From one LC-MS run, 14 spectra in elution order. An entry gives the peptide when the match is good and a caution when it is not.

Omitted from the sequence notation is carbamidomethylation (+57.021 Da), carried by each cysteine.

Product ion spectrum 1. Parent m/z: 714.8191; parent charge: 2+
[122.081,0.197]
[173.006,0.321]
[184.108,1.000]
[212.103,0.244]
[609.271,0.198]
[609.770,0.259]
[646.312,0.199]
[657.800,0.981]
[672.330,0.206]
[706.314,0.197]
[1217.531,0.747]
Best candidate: NPPGTNSDSPDTAR (tentative)
Fragment assignments: 646.31 = y6 | 1217.53 = y12 | 609.27 = y12^2+ | 657.80 = y13^2+ | 212.10 = b2 | 184.11 = a2 | 706.31 = p-NH3^2+ | 609.77 = y12^2+ 13C

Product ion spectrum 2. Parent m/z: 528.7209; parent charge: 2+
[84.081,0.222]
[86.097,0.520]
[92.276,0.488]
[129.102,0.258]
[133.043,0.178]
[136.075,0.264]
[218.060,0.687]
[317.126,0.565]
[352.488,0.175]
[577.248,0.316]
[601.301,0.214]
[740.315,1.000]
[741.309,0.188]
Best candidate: CGVYCNAGR (good)
Monoisotopic mass: 1055.4277 Da | Mass error: -0.4 ppm | Share of listed intensity explained: 59% | Protein match: Glutamine--fructose-6-phosphate aminotransferase [isomerizing] (THAPSDRAFT_39696, B8BVN5)
Fragment assignments: 577.25 = y5 | 740.32 = y6 | 218.06 = b2 | 317.13 = b3 | 133.04 = a1 | 136.08 = imm. Y

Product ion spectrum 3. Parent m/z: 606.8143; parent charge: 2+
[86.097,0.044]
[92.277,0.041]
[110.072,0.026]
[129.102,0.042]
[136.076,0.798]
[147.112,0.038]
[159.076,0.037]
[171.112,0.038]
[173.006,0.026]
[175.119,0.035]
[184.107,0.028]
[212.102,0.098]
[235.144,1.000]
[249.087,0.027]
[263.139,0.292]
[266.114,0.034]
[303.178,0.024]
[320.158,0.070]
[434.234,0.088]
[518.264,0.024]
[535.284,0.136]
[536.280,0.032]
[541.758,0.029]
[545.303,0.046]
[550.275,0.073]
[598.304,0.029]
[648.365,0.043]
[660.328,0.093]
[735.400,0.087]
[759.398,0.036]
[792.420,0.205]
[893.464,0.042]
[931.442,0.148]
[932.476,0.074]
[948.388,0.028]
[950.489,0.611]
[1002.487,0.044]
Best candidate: YVGTGSITGTTR (firm)
Monoisotopic mass: 1211.6146 Da | Mass error: -0.5 ppm | Share of listed intensity explained: 81% | Protein match: WSC domain-containing protein (THAPSDRAFT_23684, B8C6H5)
Fragment assignments: 175.12 = y1 | 434.23 = y4 | 535.28 = y5 | 648.37 = y6 | 735.40 = y7 | 792.42 = y8 | 893.46 = y9 | 950.49 = y10 | 263.14 = b2 | 320.16 = b3 | 518.26 = y5-NH3 | 932.48 = y10-H2O | 660.33 = b7-H2O | 235.14 = a2 | 598.30 = p-NH3^2+ | 159.08 = int GT | 86.10 = imm. L/I | 136.08 = imm. Y

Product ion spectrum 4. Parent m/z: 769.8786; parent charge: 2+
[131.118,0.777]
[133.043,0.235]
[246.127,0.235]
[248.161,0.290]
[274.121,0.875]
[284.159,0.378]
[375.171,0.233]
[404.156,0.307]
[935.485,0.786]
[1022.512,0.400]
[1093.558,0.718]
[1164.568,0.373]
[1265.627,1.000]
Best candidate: ICTAASPDAAYGITK (good)
Monoisotopic mass: 1537.7446 Da | Mass error: -1.3 ppm | Share of listed intensity explained: 78%
Fragment assignments: 248.16 = y2 | 935.49 = y9 | 1022.51 = y10 | 1093.56 = y11 | 1164.57 = y12 | 1265.63 = y13 | 274.12 = b2 | 375.17 = b3 | 246.13 = a2 | 133.04 = imm. C(cam)

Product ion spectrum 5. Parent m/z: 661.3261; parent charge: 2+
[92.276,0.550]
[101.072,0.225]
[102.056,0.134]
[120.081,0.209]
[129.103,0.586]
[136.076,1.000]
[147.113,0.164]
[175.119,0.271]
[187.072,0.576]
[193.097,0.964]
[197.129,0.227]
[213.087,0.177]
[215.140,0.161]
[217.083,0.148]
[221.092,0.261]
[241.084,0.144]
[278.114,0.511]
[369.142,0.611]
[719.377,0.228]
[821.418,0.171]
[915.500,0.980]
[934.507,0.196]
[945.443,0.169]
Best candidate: GYGEPVAMEGALK (good)
Monoisotopic mass: 1320.6384 Da | Mass error: -0.6 ppm | Share of listed intensity explained: 65%
Fragment assignments: 147.11 = y1 | 719.38 = y7 | 915.50 = y9 | 221.09 = b2 | 278.11 = b3 | 129.10 = y1-H2O | 193.10 = a2 | 187.07 = int GE | 197.13 = int PV | 102.06 = imm. E | 136.08 = imm. Y

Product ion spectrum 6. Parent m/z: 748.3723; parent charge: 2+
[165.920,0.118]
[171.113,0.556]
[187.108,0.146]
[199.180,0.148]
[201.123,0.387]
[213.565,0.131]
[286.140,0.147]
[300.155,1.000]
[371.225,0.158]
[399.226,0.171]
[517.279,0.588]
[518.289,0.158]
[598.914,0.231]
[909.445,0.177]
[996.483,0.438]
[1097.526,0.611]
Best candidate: IGEVTSGTFSPCLK (good)
Monoisotopic mass: 1494.7388 Da | Mass error: -5.9 ppm | Share of listed intensity explained: 79%
Fragment assignments: 517.28 = y4 | 909.45 = y8 | 996.48 = y9 | 1097.53 = y10 | 171.11 = b2 | 300.16 = b3 | 399.23 = b4 | 201.12 = int VT | 286.14 = int GEV

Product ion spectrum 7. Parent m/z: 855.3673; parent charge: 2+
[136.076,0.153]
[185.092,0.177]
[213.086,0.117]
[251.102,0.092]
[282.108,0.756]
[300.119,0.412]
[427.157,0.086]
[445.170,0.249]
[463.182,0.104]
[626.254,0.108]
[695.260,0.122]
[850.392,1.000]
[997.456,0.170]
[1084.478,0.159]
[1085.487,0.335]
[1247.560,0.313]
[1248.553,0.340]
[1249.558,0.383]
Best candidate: DPSYYSFPQCNGFK (good)
Monoisotopic mass: 1708.7192 Da | Mass error: +0.5 ppm | Share of listed intensity explained: 92% | Protein match: Acetyl-coa carboxylase (ACC, B5YMF5)
Fragment assignments: 850.39 = y7 | 997.46 = y8 | 1084.48 = y9 | 1247.56 = y10 | 213.09 = b2 | 300.12 = b3 | 463.18 = b4 | 626.25 = b5 | 282.11 = b3-H2O | 445.17 = b4-H2O | 695.26 = b6-H2O | 185.09 = a2 | 251.10 = int SY | 136.08 = imm. Y | 1248.55 = y10 13C | 1249.56 = y10 13C2

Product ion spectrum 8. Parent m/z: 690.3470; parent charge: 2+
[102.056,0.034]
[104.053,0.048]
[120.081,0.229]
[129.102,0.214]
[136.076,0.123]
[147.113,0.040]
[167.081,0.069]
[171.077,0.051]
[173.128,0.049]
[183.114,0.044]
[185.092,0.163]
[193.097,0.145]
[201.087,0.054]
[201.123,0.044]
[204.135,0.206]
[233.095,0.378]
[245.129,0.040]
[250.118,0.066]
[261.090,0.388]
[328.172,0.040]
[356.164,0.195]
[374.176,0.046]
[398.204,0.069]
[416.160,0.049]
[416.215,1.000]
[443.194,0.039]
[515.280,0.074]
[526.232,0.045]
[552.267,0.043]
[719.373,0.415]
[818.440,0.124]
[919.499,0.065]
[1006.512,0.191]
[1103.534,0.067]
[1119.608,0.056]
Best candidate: EMLSTVGFVPDGK (firm)
Monoisotopic mass: 1378.6803 Da | Mass error: -0.6 ppm | Share of listed intensity explained: 81% | Protein match: ABC cassette-containing protein (THAPSDRAFT_262083, B8C1A4)
Fragment assignments: 147.11 = y1 | 204.14 = y2 | 416.22 = y4 | 515.28 = y5 | 719.37 = y7 | 818.44 = y8 | 919.50 = y9 | 1006.51 = y10 | 1119.61 = y11 | 261.09 = b2 | 374.18 = b3 | 129.10 = y1-H2O | 398.20 = y4-H2O | 356.16 = b3-H2O | 443.19 = b4-H2O | 102.06 = a1 | 233.10 = a2 | 173.13 = int LS-CO | 183.11 = int LS-H2O | 201.12 = int LS | 104.05 = imm. M | 120.08 = imm. F

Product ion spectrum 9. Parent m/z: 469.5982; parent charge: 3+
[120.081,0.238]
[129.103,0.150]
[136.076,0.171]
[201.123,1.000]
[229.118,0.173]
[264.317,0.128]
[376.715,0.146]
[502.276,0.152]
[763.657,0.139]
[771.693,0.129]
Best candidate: DIIDVVHIAQQR (good)
Monoisotopic mass: 1405.7678 Da | Mass error: +3.6 ppm | Share of listed intensity explained: 61% | Protein match: Glutamine--fructose-6-phosphate aminotransferase [isomerizing] (GFA_2, B8CDW8)
Fragment assignments: 502.28 = y4 | 376.72 = y6^2+ | 229.12 = b2 | 201.12 = a2

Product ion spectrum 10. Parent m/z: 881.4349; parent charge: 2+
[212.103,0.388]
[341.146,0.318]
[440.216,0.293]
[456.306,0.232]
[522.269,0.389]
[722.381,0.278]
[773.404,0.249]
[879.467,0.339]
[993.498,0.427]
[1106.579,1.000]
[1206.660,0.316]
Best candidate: SEPNEVIDGVSLPSYR (good)
Monoisotopic mass: 1760.8581 Da | Mass error: -1.6 ppm | Share of listed intensity explained: 79% | Protein match: Phospho-2-dehydro-3-deoxyheptonate aldolase (THAPSDRAFT_2790, B8BVC7)
Fragment assignments: 522.27 = y4 | 722.38 = y6 | 993.50 = y9 | 1106.58 = y10 | 773.40 = y14^2+ | 212.10 = int PN | 341.15 = int EPN | 440.22 = int PNEV

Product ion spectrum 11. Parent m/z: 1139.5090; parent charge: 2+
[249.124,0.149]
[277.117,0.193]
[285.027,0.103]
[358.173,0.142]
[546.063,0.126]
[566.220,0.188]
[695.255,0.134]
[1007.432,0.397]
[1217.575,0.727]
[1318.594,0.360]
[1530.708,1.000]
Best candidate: EFVEENPDTPIAQLEACCR (good)
Monoisotopic mass: 2277.0042 Da | Mass error: -0.3 ppm | Share of listed intensity explained: 83% | Protein match: 60S acidic ribosomal protein P0 (THAPSDRAFT_25812, B8CG46)
Fragment assignments: 566.22 = y4 | 695.26 = y5 | 1007.43 = y8 | 1217.58 = y10 | 1530.71 = y13 | 277.12 = b2 | 358.17 = b3-H2O | 249.12 = a2

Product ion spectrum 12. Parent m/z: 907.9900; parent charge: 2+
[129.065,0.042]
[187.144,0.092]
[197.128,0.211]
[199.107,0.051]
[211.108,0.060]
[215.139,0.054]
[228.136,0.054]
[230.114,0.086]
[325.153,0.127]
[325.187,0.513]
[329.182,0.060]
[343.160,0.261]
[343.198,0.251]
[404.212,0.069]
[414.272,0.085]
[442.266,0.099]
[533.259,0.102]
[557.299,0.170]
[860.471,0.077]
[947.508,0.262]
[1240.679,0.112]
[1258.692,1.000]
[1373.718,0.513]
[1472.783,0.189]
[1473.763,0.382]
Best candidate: LTQVDPTLSTLIEQEK (firm)
Monoisotopic mass: 1813.9673 Da | Mass error: -1.0 ppm | Share of listed intensity explained: 88% | Protein match: Serine hydroxymethyltransferase (THAPS_269942, B5YLQ7)
Fragment assignments: 404.21 = y3 | 533.26 = y4 | 860.47 = y7 | 947.51 = y8 | 1258.69 = y11 | 1373.72 = y12 | 1472.78 = y13 | 215.14 = b2 | 343.20 = b3 | 442.27 = b4 | 557.30 = b5 | 1240.68 = y11-H2O | 197.13 = b2-H2O | 325.19 = b3-H2O | 187.14 = a2 | 414.27 = a4 | 199.11 = int PT | 228.14 = int QV | 230.11 = int TQ | 329.18 = int TQV | 343.16 = int QVD

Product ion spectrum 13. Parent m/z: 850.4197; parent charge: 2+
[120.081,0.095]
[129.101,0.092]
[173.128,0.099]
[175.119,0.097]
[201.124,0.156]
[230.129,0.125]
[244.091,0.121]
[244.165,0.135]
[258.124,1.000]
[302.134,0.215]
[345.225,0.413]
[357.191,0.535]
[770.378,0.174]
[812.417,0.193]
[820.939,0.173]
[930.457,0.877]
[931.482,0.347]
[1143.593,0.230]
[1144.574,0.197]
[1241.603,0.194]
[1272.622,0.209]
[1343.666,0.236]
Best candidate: AWVAENVGQDVADAVR (good)
Monoisotopic mass: 1698.8325 Da | Mass error: -4.5 ppm | Share of listed intensity explained: 68% | Protein match: Triosephosphate isomerase (TPI2, B5YLS7)
Fragment assignments: 175.12 = y1 | 345.23 = y3 | 930.46 = y9 | 1143.59 = y11 | 1272.62 = y12 | 1343.67 = y13 | 258.12 = b2 | 357.19 = b3 | 770.38 = b7 | 230.13 = a2 | 244.09 = int EN

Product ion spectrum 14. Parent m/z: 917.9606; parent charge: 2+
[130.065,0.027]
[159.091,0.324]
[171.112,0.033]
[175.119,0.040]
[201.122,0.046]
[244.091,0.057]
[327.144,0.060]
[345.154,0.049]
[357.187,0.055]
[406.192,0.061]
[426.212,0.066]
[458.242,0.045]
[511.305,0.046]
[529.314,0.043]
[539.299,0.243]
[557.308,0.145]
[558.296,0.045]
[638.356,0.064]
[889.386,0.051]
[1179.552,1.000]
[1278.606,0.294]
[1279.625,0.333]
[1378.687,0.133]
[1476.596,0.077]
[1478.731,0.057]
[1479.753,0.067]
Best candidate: LGWTVVPDELTFADGSK (good)
Monoisotopic mass: 1833.9149 Da | Mass error: -4.5 ppm | Share of listed intensity explained: 74% | Protein match: Aspartate aminotransferase (THAPSDRAFT_31394, B8BT02)
Fragment assignments: 406.19 = y4 | 1179.55 = y11 | 1278.61 = y12 | 1478.73 = y14 | 171.11 = b2 | 357.19 = b3 | 458.24 = b4 | 557.31 = b5 | 539.30 = b5-H2O | 638.36 = b6-H2O | 529.31 = a5 | 201.12 = int TV | 244.09 = int ADG | 327.14 = int GWT-H2O | 345.15 = int GWT | 159.09 = imm. W

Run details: Log-phase biomass pooled from duplicate cultures; SDS/HEPES lysis, DTT/iodoacetamide, magnetic bead (SP3-like) cleanup, overnight trypsin digestion; reverse-phase LC-MS/MS on a Q Exactive, technical triplicate injections, spectral counting. Sample conditions: organism: Thalassiosira pseudonana; strain: CCMP1335; material: whole cells; treatment: zinc added (no cobalt); time: log phase; medium: EDTA-buffered trace metal seawater medium. Enzymatic digestion was performed using trypsin. Instrument used: Q Exactive.